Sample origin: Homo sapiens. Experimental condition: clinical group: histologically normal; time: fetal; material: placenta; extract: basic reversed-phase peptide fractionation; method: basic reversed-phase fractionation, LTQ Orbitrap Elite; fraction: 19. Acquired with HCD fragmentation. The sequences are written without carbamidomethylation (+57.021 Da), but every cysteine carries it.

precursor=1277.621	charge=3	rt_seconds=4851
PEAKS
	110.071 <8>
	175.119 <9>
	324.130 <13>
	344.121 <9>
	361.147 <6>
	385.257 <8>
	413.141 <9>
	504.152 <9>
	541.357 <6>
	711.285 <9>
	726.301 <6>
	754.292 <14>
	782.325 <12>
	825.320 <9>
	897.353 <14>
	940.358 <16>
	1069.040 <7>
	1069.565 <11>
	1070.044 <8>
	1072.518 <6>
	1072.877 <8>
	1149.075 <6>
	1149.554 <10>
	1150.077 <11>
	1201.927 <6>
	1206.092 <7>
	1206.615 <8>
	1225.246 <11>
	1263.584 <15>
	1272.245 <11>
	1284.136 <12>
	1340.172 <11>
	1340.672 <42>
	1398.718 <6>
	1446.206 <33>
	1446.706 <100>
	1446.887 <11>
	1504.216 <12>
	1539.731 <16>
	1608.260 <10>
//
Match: [+43.0058]-DAGGCLHADPDLGVLCPTGCQLQEALLQQERPIR
Est. probability: 0.90
Intensity explained: 17%; Species: Homo sapiens; Measured neutral mass: 3829.841 Da; Order not fixed by the main ion series: D1-G4, L6-H7, A8-D9, P10-L15, C16-E30, P32-I33
Peak assignments: 110.07 is H immonium, 175.12 is y1+, 344.12 is b4+, 385.26 is y3+, 504.15 is b5+, 541.36 is y4+, 726.30 is a7+, 754.29 is b7+, 940.36 is b9+, 1149.08 is y19++